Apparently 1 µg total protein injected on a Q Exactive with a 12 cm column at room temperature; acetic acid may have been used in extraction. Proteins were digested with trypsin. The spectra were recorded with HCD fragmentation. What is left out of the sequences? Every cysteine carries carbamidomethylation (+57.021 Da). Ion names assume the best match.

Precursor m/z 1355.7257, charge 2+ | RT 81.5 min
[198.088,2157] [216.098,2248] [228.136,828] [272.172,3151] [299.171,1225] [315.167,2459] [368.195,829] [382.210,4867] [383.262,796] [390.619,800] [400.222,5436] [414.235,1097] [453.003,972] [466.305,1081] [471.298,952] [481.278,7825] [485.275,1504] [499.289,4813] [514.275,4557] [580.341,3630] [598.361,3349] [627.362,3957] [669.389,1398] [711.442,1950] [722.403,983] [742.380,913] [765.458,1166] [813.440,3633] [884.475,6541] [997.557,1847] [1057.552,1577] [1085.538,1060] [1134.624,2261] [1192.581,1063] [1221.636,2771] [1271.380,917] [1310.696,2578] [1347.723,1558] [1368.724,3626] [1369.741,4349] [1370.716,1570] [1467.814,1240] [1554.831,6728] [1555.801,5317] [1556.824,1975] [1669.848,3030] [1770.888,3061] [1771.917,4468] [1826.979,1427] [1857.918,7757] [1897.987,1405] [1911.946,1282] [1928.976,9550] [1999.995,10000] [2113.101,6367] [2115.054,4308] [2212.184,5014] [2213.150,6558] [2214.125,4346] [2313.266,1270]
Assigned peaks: 272.172 -> y2 +PR, 514.275 -> y4 +NQ, 627.362 -> y5 +I, 813.440 -> y6 +W, 884.475 -> y7 +A, 997.557 -> y8 +L, 1134.624 -> y9 +H, 1221.636 -> y10 +S, 1368.724 -> y11 +F, 1467.814 -> y12 +V, 1554.831 -> y13 +S, 1669.848 -> y14 +D, 1770.888 -> y15 +T, 1857.918 -> y16 +S, 1928.976 -> y17 +A, 1999.995 -> y18 +A, 2113.101 -> y19 +L, 2212.184 -> y20 +V, 299.171 -> b3 +AIN, 400.222 -> b4 +T, 499.289 -> b5 +V, 598.361 -> b6 +V, 711.442 -> b7 +L, 1826.979 -> b18, 1897.987 -> b19 +A, 1911.946 -> y17-NH3, 382.210 -> b4-H2O, 481.278 -> b5-H2O, 580.341 -> b6-H2O, 765.458 -> b8-NH3, 471.298 -> a5, 198.088 -> NT-H2O internal, 216.098 -> NT internal, 228.136 -> IN internal, 315.167 -> NTV internal, 414.235 -> NTVV internal
Match: AINTVVLAASTDSVFSHLAWINQPR
Reliability: confident
Mods: none | Mass error: +4.8 ppm | Explained intensity: 72% | Bond coverage: 20 of 24 | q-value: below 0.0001 | Precursor neutral mass: 2709.437 Da